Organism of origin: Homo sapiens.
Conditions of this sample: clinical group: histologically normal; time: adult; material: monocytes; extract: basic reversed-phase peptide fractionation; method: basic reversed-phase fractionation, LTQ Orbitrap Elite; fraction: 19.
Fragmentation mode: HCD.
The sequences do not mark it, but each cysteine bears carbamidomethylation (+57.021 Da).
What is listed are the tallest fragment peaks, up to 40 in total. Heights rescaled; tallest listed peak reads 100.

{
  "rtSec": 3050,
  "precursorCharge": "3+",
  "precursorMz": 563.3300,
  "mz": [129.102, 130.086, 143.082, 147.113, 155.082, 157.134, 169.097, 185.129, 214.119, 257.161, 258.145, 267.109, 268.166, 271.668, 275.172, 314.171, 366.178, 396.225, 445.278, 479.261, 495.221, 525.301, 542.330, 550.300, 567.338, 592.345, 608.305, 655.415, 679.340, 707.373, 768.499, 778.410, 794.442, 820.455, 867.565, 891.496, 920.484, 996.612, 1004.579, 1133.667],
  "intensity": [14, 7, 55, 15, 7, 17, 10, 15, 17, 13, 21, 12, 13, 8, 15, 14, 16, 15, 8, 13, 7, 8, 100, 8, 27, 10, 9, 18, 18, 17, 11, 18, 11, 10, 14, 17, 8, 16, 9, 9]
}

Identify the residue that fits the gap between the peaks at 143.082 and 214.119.
The residue mass of alanine (A) is 71.037, which matches the gap of 71.037.

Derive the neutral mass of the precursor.
The value is 1686.968 Da, the product of (m/z − 1.00728) and 3.

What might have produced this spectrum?
AAAIEVHEVLLPGLQK
Certainty: 99%

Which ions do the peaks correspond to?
{"y1-H2O": 129.102, "y1-NH3": 130.086, "b2": 143.082, "y1": 147.113, "PG internal": 155.082, "AI-CO internal": 157.134, "AI internal": 185.129, "b3": 214.119, "y2-H2O": 257.161, "y2-NH3": 258.145, "HE internal": 267.109, "LPG internal": 268.166, "y5 2+": 271.668, "y2": 275.172, "AIE internal": 314.171, "EVH internal": 366.178, "PGLQ internal": 396.225, "y4": 445.278, "IEVH internal": 479.261, "EVHE internal": 495.221, "y5-NH3": 525.301, "y5": 542.330, "y10 2+": 567.338, "y6": 655.415, "y7": 768.499, "y8": 867.565, "b9": 920.484, "y9": 996.612, "y10": 1133.667}

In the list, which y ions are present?
y1, y2, y4, y5, y6, y7, y8, y9 and y10.